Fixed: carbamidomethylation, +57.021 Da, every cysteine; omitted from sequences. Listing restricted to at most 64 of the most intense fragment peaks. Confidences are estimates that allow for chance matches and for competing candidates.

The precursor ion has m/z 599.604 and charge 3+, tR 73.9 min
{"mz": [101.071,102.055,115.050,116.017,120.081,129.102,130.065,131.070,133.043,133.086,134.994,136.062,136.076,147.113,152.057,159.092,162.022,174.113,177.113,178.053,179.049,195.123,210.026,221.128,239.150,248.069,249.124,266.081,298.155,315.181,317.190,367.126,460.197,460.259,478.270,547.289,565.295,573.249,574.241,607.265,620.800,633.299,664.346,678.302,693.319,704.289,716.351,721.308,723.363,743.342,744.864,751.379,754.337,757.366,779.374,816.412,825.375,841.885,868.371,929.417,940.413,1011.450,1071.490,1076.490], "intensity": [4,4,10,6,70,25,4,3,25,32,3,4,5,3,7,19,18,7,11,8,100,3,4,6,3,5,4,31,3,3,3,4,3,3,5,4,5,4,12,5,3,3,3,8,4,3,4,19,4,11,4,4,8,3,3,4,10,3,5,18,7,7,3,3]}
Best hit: (carb)-AGCKNFFWKTFTSC
Chance of being right: 90%
Modifications: carbamylation on the N-terminus
Molecular formula: C81H113N21O22S2
Protein match: Somatostatin (SST, P61278)
Residues: 103-116
Taxon: Homo sapiens
Residues the ladder does not order: G2-K4, K9-F11
What each peak is: 179.049 [y1], 266.081 [y2], 367.126 [y3], 743.342 [y6], 929.417 [y7], 1076.490 [y8], 841.885 [y13++], 115.050 [b1], 460.197 [b4], 574.241 [b5], 721.308 [b6], 868.371 [b7], 248.069 [y2-H2O], 704.289 [b6-NH3], 633.299 [b10-H2O++], 757.366 [b12-H2O++], 693.319 [a6], 221.128 [int(TF-CO)], 249.124 [int(TF)], 315.181 [int(WK)], 478.270 [int(KTFT)], 120.081 [imm(F)], 133.043 [imm(C(cam))], 159.092 [imm(W)]

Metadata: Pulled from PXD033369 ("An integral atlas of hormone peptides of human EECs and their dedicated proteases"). The analysed material came from Homo sapiens. Recorded for this sample: genotype: wild type. The peptides come from proteins digested with trypsin. Run on Orbitrap Exploris 480.